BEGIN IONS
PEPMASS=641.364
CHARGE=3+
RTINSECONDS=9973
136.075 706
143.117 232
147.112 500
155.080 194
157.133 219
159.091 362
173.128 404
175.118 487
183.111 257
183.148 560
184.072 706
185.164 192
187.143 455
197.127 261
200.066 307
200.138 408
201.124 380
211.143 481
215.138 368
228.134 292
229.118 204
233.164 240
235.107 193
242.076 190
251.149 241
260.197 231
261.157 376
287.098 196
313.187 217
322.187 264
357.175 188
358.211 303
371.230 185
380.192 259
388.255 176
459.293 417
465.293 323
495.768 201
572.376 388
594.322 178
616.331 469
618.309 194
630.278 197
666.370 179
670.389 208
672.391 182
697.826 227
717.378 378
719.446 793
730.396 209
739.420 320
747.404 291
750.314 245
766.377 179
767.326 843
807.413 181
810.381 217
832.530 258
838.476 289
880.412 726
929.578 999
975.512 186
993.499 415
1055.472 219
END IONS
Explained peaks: y(1) = 147.112; y(2) = 260.197; y(3) = 388.255; y(4) = 459.293; y(5) = 572.376; y(6) = 719.446; y(7) = 832.530; y(8) = 929.578; y(8)++ = 465.293; b(2) = 287.098; b(5) = 630.278; b(6) = 767.326; b(7) = 880.412; b(8) = 993.499; y(3)-NH3 = 371.230; b(6)-NH3 = 750.314; int LAQ = 313.187; int PLF = 358.211; int IEH = 380.192; int PLFLAQ = 670.389
Suggested sequence: (cam)-DNTIEHLLPLFLAQLK (confidence 0.60); D(cam)NTIEHLLPLFLAQLK (confidence 0.05); other (confidence 0.35)
Neutral mass: 1921.070 Da

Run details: Sample organism: Mus musculus. Digest: trypsin. The instrument in this experiment was Q Exactive Plus; ions were fragmented by HCD.